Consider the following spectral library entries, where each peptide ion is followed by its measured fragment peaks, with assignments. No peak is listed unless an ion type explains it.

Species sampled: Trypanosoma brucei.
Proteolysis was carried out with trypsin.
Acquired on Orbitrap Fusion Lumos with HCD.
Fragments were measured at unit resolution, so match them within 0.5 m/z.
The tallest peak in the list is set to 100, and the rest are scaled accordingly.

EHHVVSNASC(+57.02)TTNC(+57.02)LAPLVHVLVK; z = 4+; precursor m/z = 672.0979
246.26	19	y2
267.21	15	b2
345.22	15	b6^2+
386.25	19	b3-18
402.40	32	b7^2+
404.29	29	b3
437.79	25	b8^2+
453.14	64	y8^2+
458.40	21	y4
481.38	18	b9^2+
503.29	33	b4
584.39	19	b5-18
595.47	27	y5
602.41	28	b5
694.59	17	y6
803.48	16	b7
874.49	17	b8
904.70	100	y8
905.67	55	y8 isotope
943.52	14	b9-18
975.71	42	y9
976.72	26	y9 isotope
1088.76	15	y10
Est. probability: 99%